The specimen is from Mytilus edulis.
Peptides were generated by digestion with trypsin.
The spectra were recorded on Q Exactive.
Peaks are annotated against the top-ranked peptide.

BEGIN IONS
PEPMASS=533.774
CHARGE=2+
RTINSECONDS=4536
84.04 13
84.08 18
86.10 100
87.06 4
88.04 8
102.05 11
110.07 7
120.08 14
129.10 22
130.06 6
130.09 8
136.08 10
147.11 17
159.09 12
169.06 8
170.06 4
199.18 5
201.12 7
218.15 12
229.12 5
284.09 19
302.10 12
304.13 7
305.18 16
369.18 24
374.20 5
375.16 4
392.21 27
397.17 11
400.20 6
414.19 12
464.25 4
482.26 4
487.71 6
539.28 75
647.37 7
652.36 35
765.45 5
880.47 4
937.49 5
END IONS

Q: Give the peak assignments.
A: 147.11 [y1+], 218.15 [y2+], 305.18 [y3+], 392.21 [y4+], 539.28 [y5+], 652.36 [y6+], 765.45 [y7+], 880.47 [y8+], 937.49 [y9+], 302.10 [b3+], 129.10 [y1-H2O+], 130.09 [y1-NH3+], 201.12 [y2-NH3+], 374.20 [y4-H2O+], 169.06 [b2-H2O+], 284.09 [b3-H2O+], 397.17 [b4-H2O+], 102.05 [a1+], 229.12 [int. DL], 84.04 [E-H2O immonium], 84.08 [K-NH3 immonium], 86.10 [L/I immonium], 88.04 [D immonium], 120.08 [F immonium]

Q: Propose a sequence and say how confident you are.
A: EGDLIFSSAK (0.99)

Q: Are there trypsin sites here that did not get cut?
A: The peptide contains none.

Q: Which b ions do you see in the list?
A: b3.

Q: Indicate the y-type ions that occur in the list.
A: y1, y2, y3, y4, y5, y6, y7, y8 and y9.

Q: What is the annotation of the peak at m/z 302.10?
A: It is b3+ at m/z 302.10: the first 3 residues (EGD), charge 1+.